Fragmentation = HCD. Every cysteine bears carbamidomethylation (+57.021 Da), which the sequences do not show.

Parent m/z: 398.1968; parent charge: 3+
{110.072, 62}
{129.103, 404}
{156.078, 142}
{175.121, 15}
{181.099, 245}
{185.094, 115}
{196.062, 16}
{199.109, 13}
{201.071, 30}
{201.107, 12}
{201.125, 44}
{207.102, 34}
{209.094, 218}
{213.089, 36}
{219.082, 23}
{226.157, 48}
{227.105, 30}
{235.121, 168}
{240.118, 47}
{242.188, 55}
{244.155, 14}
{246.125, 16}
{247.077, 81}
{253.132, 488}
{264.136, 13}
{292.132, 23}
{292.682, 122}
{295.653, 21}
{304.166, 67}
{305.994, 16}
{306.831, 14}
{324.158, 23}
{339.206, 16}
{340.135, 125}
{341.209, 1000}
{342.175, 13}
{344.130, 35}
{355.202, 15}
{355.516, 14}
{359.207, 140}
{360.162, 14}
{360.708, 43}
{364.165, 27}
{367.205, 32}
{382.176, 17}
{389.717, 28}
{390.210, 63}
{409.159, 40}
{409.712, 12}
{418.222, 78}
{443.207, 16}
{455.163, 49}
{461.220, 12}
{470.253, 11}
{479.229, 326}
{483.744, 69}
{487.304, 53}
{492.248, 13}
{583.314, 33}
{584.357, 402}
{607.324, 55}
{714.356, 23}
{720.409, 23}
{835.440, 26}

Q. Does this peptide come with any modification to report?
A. No, none.

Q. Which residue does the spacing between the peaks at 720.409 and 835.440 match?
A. The observed gap, 115.031, agrees with the residue mass of aspartate (D), 115.027.

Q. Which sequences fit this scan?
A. EPMDLKPEPH
Posterior probability: 99%

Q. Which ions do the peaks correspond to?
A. 110.072 immonium H, 156.078 y1, 199.109 a2, 209.094 b2-H2O, 227.105 b2, 235.121 y2-H2O, 240.118 y4^2+, 253.132 y2, 295.653 y5-NH3^2+, 304.166 y5^2+, 324.158 int PEP, 340.135 b3-H2O, 344.130 int PMD, 355.202 int KPE, 360.162 int MDL, 360.708 y6^2+, 364.165 y3-H2O, 382.176 y3, 409.712 y7-NH3^2+, 418.222 y7^2+, 455.163 b4-H2O, 461.220 y4-H2O, 479.229 y4, 483.744 y8^2+, 607.324 y5, 714.356 b6, 720.409 y6, 835.440 y7

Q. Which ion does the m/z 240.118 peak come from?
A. The signal at m/z 240.118 corresponds to y4^2+, namely the last 4 residues (PEPH), charge 2+.

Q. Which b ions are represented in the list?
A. b2 and b6.

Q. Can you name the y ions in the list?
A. y1, y2, y3, y4, y5, y6, y7 and y8.